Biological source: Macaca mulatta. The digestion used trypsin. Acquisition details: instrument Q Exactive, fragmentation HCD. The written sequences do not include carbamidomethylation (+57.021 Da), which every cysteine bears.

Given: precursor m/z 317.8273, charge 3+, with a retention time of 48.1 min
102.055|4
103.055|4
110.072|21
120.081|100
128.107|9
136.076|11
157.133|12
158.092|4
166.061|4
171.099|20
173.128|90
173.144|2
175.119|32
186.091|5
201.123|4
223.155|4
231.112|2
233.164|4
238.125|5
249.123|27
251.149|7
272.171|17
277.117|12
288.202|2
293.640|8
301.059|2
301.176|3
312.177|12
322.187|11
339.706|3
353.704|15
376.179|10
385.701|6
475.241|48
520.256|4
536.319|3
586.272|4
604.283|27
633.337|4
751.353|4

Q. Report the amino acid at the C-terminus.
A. It is arginine (R).

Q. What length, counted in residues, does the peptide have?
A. Peptide length = 7 residues.

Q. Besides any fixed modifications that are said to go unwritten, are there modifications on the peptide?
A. No modifications to list.

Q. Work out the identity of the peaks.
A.
ion	m/z
F immonium	120.081
a2	173.128
y3	475.241
y1	175.119
y4	604.283
int FE-CO	249.123
H immonium	110.072
y2	312.177
int FE	277.117
Y immonium	136.076
y5^2	376.179
y4-H2O^2	293.640
y3^2	238.125
y4-H2O	586.272
b2	201.123
E immonium	102.055
y1-NH3	158.092
y5	751.353

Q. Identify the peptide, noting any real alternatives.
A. SIFEYHR
Posterior probability: 0.99

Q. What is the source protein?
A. Plexin domain-containing protein 1 (PLXDC1, H9EWG1), residues 276 to 282; number of other genes with the same peptide: 1.

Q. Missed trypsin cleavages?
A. Zero missed sites.

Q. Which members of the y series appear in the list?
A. y1, y2, y3, y4 and y5.